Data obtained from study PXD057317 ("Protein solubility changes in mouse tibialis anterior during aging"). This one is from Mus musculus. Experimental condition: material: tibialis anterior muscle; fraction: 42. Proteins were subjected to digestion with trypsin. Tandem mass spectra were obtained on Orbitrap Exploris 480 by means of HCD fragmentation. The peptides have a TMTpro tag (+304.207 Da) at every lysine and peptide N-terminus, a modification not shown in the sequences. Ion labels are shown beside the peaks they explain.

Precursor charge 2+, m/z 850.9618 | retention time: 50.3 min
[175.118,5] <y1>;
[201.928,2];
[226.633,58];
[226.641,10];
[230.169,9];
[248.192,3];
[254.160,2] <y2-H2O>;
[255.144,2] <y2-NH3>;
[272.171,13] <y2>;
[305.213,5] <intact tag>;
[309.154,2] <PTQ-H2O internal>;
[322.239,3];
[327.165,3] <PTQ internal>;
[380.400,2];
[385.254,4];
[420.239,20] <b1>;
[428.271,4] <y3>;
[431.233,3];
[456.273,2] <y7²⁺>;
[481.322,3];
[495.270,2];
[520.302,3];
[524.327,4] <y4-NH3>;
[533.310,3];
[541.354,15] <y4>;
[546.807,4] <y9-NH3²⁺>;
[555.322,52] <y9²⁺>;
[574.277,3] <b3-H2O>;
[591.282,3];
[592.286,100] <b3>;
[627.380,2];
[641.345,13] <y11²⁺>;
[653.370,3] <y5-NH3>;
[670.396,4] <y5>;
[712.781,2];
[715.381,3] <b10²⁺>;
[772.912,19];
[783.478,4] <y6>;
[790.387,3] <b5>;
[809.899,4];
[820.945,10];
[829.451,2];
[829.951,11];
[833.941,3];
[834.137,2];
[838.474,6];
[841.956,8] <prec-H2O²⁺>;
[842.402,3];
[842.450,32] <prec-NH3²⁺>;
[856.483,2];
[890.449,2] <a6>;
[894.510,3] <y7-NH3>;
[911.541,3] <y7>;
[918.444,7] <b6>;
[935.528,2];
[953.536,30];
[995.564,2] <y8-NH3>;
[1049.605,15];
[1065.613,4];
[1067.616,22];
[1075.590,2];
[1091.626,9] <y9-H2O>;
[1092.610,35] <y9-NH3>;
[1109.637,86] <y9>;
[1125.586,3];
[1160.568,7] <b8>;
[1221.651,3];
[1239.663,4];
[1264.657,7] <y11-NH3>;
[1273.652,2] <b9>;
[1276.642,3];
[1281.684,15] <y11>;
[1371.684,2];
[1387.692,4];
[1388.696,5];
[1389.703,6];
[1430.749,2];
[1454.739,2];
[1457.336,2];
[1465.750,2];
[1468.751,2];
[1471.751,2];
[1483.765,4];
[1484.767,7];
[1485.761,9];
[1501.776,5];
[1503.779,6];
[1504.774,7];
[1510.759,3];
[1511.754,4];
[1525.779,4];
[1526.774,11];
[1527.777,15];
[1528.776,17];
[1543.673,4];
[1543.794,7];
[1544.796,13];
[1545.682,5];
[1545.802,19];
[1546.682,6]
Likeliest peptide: DGDPTQIELRPR (confident, 99%)
Elemental formula: C66[13C]7H122N20[15N]2O24 | Error: -5.1 ppm | Bonds covered: 9 of 11 | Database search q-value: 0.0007 | Source protein: Voltage-dependent L-type calcium channel subunit alpha-1S (Cacna1s, Q02789) | Location: 977-988 | Species: Mus musculus